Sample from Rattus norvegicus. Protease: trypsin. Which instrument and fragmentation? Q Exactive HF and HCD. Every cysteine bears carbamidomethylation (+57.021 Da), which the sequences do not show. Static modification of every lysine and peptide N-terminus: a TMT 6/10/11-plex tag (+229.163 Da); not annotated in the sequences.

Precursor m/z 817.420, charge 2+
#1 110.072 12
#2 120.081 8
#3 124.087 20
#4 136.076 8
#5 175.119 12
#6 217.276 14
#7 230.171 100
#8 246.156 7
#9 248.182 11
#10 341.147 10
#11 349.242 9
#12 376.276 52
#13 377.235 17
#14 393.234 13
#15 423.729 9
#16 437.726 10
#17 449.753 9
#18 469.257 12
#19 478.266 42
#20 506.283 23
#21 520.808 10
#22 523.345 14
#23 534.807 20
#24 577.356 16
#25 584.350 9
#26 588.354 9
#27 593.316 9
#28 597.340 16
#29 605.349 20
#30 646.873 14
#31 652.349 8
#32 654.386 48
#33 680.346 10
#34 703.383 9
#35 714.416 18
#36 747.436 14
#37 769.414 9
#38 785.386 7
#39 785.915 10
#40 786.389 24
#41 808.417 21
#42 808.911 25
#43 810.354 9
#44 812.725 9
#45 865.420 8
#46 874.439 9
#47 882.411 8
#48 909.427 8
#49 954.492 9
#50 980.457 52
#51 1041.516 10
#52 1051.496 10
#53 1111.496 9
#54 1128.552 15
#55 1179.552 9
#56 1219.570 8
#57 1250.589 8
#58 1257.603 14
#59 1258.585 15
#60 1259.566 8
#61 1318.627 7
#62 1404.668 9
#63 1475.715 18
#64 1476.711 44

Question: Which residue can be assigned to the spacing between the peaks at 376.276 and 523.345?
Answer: The interval measures 147.069 and matches phenylalanine (F), residue mass 147.068.

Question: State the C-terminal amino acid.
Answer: It is lysine (K).

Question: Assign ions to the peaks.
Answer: 376.276: y1 | 523.345: y2 | 654.386: y3 | 769.414: y4 | 954.492: y6 | 1041.516: y7 | 1128.552: y8 | 1257.603: y9 | 377.235: b1 | 506.283: b2 | 593.316: b3 | 680.346: b4 | 865.420: b6 | 980.457: b7 | 1111.496: b8 | 349.242: a1 | 652.349: a4 | 808.417: p-H2O 2+ | 808.911: p-NH3 2+ | 120.081: immonium F | 230.171: intact tag

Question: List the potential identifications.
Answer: FESSGQDMFK
P(correct): 99%

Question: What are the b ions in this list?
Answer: b1, b2, b3, b4, b6, b7 and b8.

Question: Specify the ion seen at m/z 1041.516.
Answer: The annotation at m/z 1041.516 is y7, which stands for the last 7 residues (SGQDMFK), charge 1+.

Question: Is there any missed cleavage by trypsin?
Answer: Missed cleavages: none.

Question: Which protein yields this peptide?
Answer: Thyroid hormone receptor interactor 11 (Trip11, A0A8I5ZKA2), residues 1107 to 1116 (not unique: other genes encoding it, 1).